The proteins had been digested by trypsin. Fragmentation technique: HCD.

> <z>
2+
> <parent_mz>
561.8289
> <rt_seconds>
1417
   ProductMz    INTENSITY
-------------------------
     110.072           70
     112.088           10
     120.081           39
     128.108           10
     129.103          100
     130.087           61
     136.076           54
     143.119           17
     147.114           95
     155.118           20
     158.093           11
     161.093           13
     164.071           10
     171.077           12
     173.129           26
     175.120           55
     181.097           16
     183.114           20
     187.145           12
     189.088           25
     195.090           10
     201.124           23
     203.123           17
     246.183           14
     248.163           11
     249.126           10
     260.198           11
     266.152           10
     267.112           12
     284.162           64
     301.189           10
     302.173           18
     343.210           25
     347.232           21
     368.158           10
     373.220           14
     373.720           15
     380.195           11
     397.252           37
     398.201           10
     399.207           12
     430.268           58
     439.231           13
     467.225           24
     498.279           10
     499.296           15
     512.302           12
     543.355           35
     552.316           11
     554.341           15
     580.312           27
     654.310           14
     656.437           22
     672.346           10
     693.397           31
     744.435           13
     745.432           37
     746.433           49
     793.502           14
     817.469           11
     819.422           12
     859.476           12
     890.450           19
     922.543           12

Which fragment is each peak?
imm H (110.072), y1-18 (129.103), y1-17 (130.087), y1 (147.114), a2 (173.129), b2-18 (183.114), b2 (201.124), y2 (246.183), internal-PSV-18 (266.152), internal-EH (267.112), internal-PSV (284.162), a3 (302.173), internal-TEH (368.158), internal-EHI (380.195), y7^2+ (397.252), y4 (430.268), a4 (439.231), b4 (467.225), y9^2+ (512.302), y5 (543.355), a5 (552.316), b5 (580.312), y6 (656.437), b6 (693.397), y7 (793.502), b8-18 (859.476), y8 (922.543)

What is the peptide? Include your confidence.
VTEHILPSVK
Posterior probability: 0.99

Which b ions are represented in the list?
b2, b4, b5 and b6.